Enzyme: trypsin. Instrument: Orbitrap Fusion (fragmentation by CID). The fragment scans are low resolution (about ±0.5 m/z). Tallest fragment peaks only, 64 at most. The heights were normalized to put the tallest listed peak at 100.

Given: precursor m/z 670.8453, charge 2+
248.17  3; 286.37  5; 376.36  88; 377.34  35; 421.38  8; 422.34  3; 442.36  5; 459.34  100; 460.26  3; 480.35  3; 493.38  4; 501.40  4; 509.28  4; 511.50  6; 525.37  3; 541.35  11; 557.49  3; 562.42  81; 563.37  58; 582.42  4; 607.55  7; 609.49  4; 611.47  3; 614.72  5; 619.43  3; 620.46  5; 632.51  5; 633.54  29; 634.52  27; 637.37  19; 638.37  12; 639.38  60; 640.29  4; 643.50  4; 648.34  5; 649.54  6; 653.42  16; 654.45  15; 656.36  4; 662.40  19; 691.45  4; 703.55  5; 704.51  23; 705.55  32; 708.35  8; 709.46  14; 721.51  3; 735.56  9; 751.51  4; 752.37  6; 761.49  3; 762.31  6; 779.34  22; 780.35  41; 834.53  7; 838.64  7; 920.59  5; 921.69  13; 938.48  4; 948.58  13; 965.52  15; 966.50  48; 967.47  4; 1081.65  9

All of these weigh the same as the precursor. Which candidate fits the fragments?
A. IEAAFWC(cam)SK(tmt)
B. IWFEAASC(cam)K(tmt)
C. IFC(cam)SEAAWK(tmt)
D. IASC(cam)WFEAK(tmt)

Option C, IFC(cam)SEAAWK(tmt).

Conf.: 99%
Annotated peaks:
y1 376.36
b3 421.38
b3 M+1 422.34
a4 480.35
y2 562.42
b5-18 619.43
y3 633.54
b5 637.37
y4 704.51
b6 708.35
b7-18 761.49
b7 779.34
y6 920.59
b8 965.52